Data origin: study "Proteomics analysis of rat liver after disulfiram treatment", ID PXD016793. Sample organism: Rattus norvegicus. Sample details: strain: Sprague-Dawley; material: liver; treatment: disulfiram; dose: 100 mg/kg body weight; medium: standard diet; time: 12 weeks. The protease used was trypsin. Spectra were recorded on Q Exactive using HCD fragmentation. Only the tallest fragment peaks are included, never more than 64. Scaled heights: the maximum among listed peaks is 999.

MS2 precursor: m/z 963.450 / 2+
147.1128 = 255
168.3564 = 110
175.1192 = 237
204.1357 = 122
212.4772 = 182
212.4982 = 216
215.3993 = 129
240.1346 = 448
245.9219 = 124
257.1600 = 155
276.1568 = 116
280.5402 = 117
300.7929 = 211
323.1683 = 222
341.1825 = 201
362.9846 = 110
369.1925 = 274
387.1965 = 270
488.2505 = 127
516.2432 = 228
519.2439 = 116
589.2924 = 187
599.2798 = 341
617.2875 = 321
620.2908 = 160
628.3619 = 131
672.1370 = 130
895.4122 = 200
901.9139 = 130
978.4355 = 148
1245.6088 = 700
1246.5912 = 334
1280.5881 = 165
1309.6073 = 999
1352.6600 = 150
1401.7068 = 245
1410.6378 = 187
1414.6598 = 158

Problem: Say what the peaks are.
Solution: 147.1128 y1 +K; 276.1568 y2 +E; 519.2439 y4 +NE; 620.2908 y5 +T; 895.4122 y7 +QF; 1309.6073 y11; 1410.6378 y12 +T; 240.1346 b2 +(pyro)-QK; 387.1965 b3 +F; 516.2432 b4 +E; 617.2875 b5 +T; 1245.6088 y11-CH4SO; 369.1925 b3-H2O; 599.2798 b5-H2O; 488.2505 a4

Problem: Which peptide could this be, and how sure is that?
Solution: (pyro)-QKFETPGIM(ox)QFTNEEK, very high

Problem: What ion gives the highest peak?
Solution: Assignment for m/z 1309.6073: y11, i.e. the last 11 residues (PGIMQFTNEEK), charge 1+.

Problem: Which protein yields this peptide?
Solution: 2-oxoglutarate dehydrogenase complex component E1 (Ogdh, Q5XI78), residues 236 to 251.

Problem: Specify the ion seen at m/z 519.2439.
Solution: It is y4 at m/z 519.2439: the last 4 residues (NEEK), charge 1+.